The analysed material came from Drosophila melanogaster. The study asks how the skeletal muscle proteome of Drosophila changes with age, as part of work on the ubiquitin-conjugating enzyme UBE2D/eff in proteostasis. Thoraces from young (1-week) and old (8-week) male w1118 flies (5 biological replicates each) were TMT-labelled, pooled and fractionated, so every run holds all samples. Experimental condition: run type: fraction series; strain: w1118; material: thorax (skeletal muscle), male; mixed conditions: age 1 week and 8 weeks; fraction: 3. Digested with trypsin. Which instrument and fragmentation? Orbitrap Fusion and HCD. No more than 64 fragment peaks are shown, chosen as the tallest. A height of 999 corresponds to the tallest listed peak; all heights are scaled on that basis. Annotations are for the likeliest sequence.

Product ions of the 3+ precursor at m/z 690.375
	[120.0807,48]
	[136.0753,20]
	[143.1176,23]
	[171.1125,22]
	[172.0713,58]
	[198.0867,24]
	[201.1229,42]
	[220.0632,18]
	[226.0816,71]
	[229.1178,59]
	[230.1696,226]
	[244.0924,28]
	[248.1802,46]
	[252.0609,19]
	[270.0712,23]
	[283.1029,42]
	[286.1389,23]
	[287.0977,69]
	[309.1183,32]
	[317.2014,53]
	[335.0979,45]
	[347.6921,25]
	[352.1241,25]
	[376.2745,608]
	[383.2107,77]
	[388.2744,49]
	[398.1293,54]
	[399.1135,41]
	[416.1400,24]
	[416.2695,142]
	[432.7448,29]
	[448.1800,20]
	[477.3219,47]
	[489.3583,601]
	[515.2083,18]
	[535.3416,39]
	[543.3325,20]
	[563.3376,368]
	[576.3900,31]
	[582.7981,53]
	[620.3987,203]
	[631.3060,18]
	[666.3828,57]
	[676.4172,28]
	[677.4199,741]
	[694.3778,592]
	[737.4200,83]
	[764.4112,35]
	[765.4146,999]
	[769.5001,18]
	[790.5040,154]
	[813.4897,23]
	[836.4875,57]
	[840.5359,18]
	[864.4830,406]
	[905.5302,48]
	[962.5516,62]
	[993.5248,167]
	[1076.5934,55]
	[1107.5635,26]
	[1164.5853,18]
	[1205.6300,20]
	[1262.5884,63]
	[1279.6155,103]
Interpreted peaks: immonium F (120.0807), internal-AV-CO (143.1176), internal-AV (171.1125), internal-NG (172.0713), internal-VE-CO (201.1229), internal-EN-H2O (226.0816), internal-VE (229.1178), intact tag (230.1696), internal-EN (244.0924), internal-GDL (286.1389), internal-NGD (287.0977), b1 (317.2014), y1 (376.2745), a2 (388.2744), internal-ENGD (416.1400), b2 (416.2695), y2 (489.3583), a3 (535.3416), b3 (563.3376), y3 (620.3987), a4 (666.3828), y4 (677.4199), b4 (694.3778), a5 (737.4200), b5 (765.4146), y5 (790.5040), a6 (836.4875), b6 (864.4830), y6 (905.5302), y7 (962.5516), b7 (993.5248), y8 (1076.5934), b8 (1107.5635), b9 (1164.5853), y9 (1205.6300), b10-NH3 (1262.5884), b10 (1279.6155)
Top hit: (tmt)-SVFMAVENGDLGMLK(tmt) - 0.99
Modifications: a TMT 6/10/11-plex tag on the N-terminus and a TMT 6/10/11-plex tag on K15
Share of listed intensity explained: 88%
Measured neutral mass: 2068.103 Da
Stretches of unproven order: none